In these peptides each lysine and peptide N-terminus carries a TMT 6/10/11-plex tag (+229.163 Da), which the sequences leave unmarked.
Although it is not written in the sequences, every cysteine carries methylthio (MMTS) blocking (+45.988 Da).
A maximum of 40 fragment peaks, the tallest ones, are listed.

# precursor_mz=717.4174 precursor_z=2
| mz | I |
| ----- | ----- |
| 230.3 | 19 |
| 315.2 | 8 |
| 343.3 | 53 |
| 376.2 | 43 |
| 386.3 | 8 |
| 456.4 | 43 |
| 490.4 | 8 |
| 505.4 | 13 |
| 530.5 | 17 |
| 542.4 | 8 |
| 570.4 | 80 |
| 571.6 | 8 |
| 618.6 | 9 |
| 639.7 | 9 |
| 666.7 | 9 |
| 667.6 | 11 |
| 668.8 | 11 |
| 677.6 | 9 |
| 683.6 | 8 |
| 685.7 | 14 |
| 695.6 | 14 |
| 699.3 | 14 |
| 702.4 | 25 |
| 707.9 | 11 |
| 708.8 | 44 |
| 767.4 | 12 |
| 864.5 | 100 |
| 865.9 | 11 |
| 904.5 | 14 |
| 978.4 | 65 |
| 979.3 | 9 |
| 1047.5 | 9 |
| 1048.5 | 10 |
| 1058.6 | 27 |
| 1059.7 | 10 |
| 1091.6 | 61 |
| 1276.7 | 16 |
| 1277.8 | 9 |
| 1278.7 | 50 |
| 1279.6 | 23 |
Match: LLNPCLEK, confident, 99%
Modifications: only the fixed ones
Chemical formula: C58[13C]8H114N12[15N]2O16S2
Error: +1.0 ppm
Explained intensity: 64%
Bonds covered: 7 of 7
Source protein: Transformation/transcription domain-associated protein (TRRAP, Q9Y4A5)
Location: 3551-3558
Protein's organism: Homo sapiens
Measured neutral mass: 1432.820 Da
Ions assigned:
* 315.2 = a1+
* 343.3 = b1+
* 376.2 = y1+
* 456.4 = b2+
* 505.4 = y2+
* 542.4 = a3+
* 570.4 = b3+
* 571.6 = b3+ iso1
* 618.6 = y3+
* 708.8 = parent-H2O++
* 767.4 = y4+
* 864.5 = y5+
* 978.4 = y6+
* 979.3 = y6+ iso1
* 1058.6 = b7+
* 1059.7 = b7+ iso1
* 1091.6 = y7+

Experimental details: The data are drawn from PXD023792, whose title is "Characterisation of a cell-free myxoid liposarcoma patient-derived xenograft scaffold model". The sample derives from Homo sapiens. The sample: material: decellularised tumour scaffold; clinical group: myxoid liposarcoma. Proteins were cut into peptides with trypsin. Spectra were recorded on Orbitrap Fusion using CID fragmentation. Fragment masses are of low resolution, good to about 0.5 m/z.